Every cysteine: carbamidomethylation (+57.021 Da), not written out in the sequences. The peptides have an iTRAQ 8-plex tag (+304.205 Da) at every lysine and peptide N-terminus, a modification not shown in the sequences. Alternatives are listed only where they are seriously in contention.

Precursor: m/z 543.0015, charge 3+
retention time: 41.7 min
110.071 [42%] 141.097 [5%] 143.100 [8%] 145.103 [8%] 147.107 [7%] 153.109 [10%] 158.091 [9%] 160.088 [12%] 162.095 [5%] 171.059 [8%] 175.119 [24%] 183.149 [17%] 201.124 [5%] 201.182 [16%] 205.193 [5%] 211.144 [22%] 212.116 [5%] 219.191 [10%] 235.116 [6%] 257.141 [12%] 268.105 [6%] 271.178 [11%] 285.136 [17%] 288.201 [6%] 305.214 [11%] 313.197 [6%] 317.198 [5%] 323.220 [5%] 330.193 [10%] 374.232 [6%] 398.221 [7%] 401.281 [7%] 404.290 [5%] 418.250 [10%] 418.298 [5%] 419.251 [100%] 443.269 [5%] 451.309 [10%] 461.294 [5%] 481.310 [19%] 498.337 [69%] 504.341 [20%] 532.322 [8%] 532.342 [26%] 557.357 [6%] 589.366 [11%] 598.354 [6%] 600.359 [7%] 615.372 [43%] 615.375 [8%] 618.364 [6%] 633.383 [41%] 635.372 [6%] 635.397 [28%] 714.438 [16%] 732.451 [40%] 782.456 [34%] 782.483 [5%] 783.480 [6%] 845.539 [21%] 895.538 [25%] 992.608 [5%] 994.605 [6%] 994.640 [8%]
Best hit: NITVIFHPLLR
Estimated probability: 99%
Mods: only the fixed ones | Elemental formula: C70[13C]7H127N20[15N]O17 | Share of listed intensity explained: 65% | Taxon: Mus musculus | Precursor neutral mass: 1625.983 Da
Explained peaks:
imm H: 110.071
y1-NH3: 158.091
y1: 175.119
int(PL-CO): 183.149
int(TV): 201.124
int(PL): 211.144
int(HP): 235.116
y2-NH3: 271.178
y2: 288.201
y3: 401.281
b1: 419.251
y4-NH3: 481.310
y4: 498.337
a2: 504.341
b2: 532.342
b3-H2O: 615.375
y5-NH3: 618.364
b3: 633.383
y5: 635.397
b4-H2O: 714.438
b4: 732.451
y6: 782.456
b5: 845.539
y7: 895.538
b6: 992.608
y8: 994.605

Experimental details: The biological source of the sample is Mus musculus. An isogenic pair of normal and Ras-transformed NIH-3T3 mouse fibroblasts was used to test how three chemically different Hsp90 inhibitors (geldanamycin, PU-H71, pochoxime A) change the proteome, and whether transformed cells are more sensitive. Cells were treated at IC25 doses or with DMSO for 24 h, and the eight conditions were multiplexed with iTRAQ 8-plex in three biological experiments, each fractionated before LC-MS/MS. The sample: material: cultured fibroblast cells; time: 24 h treatment; medium: DMEM with 10% fetal bovine serum; mixed in run: normal NIH-3T3 and Ras-transformed NIH-3T3 cells treated with vehicle (DMSO), geldanamycin, PU-H71 or pochoxime A. For digestion, trypsin was used. Mass spectrometer: TripleTOF 5600.